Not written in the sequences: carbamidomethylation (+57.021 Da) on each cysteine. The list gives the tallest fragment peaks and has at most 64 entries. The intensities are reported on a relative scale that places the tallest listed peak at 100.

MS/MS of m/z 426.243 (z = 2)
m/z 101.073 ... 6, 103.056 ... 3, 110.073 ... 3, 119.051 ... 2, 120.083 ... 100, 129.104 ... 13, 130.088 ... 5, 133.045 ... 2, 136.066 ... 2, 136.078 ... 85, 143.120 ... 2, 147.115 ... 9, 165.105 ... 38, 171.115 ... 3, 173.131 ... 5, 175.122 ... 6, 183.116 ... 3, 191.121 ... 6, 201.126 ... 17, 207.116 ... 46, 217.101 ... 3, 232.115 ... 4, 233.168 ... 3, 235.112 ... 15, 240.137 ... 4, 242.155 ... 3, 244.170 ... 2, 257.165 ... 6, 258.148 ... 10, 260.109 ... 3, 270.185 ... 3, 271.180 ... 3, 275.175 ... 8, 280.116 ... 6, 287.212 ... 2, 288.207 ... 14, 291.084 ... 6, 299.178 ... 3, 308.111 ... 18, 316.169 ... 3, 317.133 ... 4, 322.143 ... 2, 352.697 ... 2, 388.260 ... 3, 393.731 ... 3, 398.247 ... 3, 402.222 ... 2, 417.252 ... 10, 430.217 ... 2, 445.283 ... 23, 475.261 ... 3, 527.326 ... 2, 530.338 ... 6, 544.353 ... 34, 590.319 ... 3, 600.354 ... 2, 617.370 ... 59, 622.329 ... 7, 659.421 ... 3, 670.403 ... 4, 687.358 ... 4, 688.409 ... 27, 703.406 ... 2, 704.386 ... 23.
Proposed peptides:
1. YASIELR [0.99]
Theoretical neutral mass: 850.4549 Da; Explained intensity: 40%; Bond coverage: 6 of 6; Observed mass: 850.471 Da; Order taken from the database: none
Labelled peaks: y1 at 175.122, y2 at 288.207, y3 at 417.252, y4 at 530.338, y5 at 617.370, y6 at 688.409, b2 at 235.112, b3 at 322.143, y2-NH3 at 271.180, y6-H2O at 670.403, b2-H2O at 217.101, a2 at 207.116, Imm-Y at 136.078

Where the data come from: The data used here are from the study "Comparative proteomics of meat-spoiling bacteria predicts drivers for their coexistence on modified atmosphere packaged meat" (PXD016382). Recorded for this sample: material: bacterial cells; medium: meat simulation medium; time: exponential growth phase. Digested with trypsin. Instrument: Q Exactive HF-X, HCD.